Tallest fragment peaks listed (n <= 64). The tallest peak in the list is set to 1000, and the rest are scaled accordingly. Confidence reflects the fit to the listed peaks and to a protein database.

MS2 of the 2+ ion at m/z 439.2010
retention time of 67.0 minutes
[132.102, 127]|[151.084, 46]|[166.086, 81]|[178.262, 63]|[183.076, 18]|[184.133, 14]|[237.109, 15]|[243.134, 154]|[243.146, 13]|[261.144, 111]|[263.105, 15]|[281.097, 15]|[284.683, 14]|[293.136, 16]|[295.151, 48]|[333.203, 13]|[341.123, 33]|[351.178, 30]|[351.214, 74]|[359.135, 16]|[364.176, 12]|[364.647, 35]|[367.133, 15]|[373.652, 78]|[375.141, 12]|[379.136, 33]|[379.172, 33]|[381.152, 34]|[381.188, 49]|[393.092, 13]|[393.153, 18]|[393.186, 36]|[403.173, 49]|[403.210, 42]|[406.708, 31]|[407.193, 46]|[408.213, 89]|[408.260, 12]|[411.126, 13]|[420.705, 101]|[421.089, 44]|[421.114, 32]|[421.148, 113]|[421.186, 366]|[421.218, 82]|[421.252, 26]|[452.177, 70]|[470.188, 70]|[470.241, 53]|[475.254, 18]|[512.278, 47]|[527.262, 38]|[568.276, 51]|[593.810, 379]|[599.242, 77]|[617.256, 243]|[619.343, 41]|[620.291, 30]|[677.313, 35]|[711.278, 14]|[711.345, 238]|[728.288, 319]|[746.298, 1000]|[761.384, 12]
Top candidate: EAGPDFEL
ID confidence: 99%
Monoisotopic mass: 876.3865 Da
Precursor mass error: +1.1 ppm
Matched intensity: 46%
Cleavages seen: 5 of 7
Organism: Homo sapiens
Measured neutral mass: 876.387 Da
Fragment ions: 132.10: y1; 183.08: b2-H2O; 243.13: y2-H2O; 261.14: y2; 408.21: y3; 452.18: b5-H2O; 470.19: b5; 599.24: b6-H2O; 617.26: b6; 620.29: y5; 677.31: y6; 728.29: b7-H2O; 746.30: b7

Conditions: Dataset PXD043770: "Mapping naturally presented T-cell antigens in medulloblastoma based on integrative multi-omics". This one is from Homo sapiens. Experimental condition: material: brain tumor tissue; clinical group: medulloblastoma; extract: HLA class I immunoprecipitation (W6/32). Data were acquired on peptides that had not been treated with a protease. Fragmentation by CID; spectra measured on Orbitrap Fusion Lumos.